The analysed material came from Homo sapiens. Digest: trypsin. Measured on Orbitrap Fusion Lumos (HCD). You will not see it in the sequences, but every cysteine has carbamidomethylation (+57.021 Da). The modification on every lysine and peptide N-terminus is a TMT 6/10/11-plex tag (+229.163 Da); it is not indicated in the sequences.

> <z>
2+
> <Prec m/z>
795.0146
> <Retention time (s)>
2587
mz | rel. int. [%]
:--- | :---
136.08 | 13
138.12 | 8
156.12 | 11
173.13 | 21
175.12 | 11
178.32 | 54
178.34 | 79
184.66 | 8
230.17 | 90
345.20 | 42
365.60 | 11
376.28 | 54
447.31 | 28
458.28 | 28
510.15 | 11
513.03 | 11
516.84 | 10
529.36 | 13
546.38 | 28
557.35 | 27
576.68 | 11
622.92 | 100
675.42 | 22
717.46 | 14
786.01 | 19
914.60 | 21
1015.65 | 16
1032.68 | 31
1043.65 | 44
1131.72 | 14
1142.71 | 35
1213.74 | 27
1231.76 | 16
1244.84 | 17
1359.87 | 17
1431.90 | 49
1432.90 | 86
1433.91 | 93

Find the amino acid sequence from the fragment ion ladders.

Precursor m/z = 795.0146, charge = 2+, neutral mass = 1588.015 Da.

y ions in order from the C-terminus, measured from water plus a proton (19.018):
y1 376.28: +357.26 = K(+229.16)
y2 447.31: +71.03 = A
y3 546.38: +99.07 = V
y4 675.42: +129.04 = E
y5 1032.68: +357.26 = K(+229.16)
y7 1244.84: +212.16 = possibly L/I + V (order not shown)
Intact peptide (MH+) less the final y ion: 344.18 = D with the terminal +229.16

Stepping through the b ions from the N-terminus, beginning from a proton (1.007):
b1 345.20: +344.19 = D with the terminal +229.16
b2 458.28: +113.08 = L/I
b3 557.35: +99.07 = V
b4 914.60: +357.25 = K(+229.16)
b5 1043.65: +129.05 = E
b6 1142.71: +99.06 = V
b7 1213.74: +71.03 = A
Final b -> MH+ less water: 357.27 = K(+229.16)

The match is DIVKEVAK (calculated mass 1588.017 Da). The masses do not tell L from I, so that choice is not read from the ladders.

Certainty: almost certain, 99%
Assignments: 376.28 is y1; 447.31 is y2; 546.38 is y3; 675.42 is y4; 1032.68 is y5; 516.84 is y5(2+); 1244.84 is y7; 622.92 is y7(2+); 345.20 is b1; 458.28 is b2; 557.35 is b3; 914.60 is b4; 1043.65 is b5; 1142.71 is b6; 1213.74 is b7; 1015.65 is y5-NH3; 529.36 is a3; 786.01 is precursor-H2O(2+); 230.17 is intact tag